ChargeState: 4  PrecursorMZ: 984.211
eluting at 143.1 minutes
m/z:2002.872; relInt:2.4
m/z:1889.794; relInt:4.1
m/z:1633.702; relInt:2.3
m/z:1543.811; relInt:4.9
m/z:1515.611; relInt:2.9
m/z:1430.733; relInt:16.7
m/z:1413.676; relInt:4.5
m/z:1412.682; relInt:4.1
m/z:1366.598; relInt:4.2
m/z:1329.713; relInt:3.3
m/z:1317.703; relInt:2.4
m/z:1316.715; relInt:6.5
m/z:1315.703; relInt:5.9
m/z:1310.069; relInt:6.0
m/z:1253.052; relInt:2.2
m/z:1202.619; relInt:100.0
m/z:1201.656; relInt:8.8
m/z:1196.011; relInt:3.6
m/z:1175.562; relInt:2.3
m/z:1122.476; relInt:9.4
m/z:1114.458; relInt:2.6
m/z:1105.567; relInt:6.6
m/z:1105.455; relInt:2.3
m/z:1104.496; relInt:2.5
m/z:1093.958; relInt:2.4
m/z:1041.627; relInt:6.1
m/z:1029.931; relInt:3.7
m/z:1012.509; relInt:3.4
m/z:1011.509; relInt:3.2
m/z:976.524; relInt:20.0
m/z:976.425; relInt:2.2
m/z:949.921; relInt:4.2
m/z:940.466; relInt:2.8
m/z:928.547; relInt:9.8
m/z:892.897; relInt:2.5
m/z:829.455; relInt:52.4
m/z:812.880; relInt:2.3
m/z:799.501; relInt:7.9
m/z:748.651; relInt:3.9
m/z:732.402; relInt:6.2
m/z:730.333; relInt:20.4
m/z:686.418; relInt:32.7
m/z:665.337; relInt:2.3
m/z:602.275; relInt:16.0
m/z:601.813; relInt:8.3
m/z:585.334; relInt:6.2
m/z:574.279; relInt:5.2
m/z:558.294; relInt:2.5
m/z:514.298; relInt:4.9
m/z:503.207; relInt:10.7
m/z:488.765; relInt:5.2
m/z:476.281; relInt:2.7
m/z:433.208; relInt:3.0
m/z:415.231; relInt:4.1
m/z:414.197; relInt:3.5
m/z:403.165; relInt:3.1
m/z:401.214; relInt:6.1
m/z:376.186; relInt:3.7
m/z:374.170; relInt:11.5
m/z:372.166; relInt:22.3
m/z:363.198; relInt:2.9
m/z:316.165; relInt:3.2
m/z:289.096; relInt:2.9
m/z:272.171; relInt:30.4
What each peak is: y2 +PR (272.171), y3 +E (401.214), y4 +L (514.298), y5 +A (585.334), y6 +F (732.402), y7 +P (829.455), y7^2 (415.231), y8 +F (976.524), y8^2 (488.765), y9 +E (1105.567), y10 +P (1202.619), y10^2 (601.813), y11 +L (1315.703), y12 +D (1430.733), y13 +I (1543.811), b3 +AHY (372.166), b4 +M (503.207), b5 +V (602.275), b6 +Q (730.333), b7^2 +P (414.197), b8 +L (940.466), b9 +A (1011.509), b12 +YHT (1412.682), b14^2 +PD (812.880), b15^2 +C[Carbamidomethyl] (892.897), b16^2 +N (949.921), b17^2 +C[Carbamidomethyl] (1029.931), b18^2 +Q (1093.958), b19^2 +G (1122.476), b19^3 (748.651), b20^2 +F (1196.011), b22^2 +ID (1310.069), b23^2 +L (1366.598), y21-NH3^2 (1253.052), a5 (574.279), internal-C[Carbamidomethyl]Q (289.096), internal-PFA (316.165), internal-PEF (374.170), internal-FID (376.186), internal-GFID (433.208), internal-PFALE (558.294), b9 isotope (1012.509), y11 isotope (1316.715), b12 isotope (1413.676)
Peptide call: AHYMVQPLAYHTPDC[Carbamidomethyl]NC[Carbamidomethyl]QGFIDLPEFPFALEPR [99%]
Matched intensity: 81%
Cleavages seen: 26 of 32
Neutral mass: 3932.815 Da

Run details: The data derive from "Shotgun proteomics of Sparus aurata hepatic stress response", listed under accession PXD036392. The sample was obtained from Sparus aurata. Recorded for this sample: material: liver; trial: net handling; time: 45 days. The digesting enzyme was trypsin. Mass spectrometer used: Q Exactive.